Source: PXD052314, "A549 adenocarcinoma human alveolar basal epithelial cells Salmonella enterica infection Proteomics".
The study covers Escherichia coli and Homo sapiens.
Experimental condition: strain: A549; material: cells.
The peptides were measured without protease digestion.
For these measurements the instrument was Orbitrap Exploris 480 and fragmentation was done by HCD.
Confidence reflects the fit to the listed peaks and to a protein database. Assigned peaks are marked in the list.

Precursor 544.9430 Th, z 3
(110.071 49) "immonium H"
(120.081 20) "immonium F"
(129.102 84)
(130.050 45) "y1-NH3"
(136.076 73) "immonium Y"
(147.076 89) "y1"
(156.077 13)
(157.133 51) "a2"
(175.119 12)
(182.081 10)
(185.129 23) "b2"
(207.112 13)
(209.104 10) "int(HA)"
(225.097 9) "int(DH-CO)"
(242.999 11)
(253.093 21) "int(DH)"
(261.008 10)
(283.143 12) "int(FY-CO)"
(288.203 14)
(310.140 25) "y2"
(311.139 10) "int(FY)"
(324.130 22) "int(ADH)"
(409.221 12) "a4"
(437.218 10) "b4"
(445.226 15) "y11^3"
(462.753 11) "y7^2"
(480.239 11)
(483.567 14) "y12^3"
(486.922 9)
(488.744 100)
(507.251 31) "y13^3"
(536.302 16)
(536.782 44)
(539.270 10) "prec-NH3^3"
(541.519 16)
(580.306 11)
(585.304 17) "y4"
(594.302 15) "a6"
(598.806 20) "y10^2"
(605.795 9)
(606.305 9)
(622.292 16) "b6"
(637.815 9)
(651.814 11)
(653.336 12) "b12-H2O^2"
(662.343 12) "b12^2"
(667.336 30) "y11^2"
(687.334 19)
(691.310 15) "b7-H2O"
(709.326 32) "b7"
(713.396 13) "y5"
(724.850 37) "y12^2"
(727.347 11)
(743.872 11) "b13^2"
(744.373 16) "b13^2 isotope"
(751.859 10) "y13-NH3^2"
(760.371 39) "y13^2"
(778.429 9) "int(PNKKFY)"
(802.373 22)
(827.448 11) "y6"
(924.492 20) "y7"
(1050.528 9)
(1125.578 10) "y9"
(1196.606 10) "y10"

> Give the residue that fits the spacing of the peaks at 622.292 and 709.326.
The match is serine (S): gap 87.034, residue mass 87.032.

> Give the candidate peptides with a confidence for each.
LADHANSPNKKFYQ - confident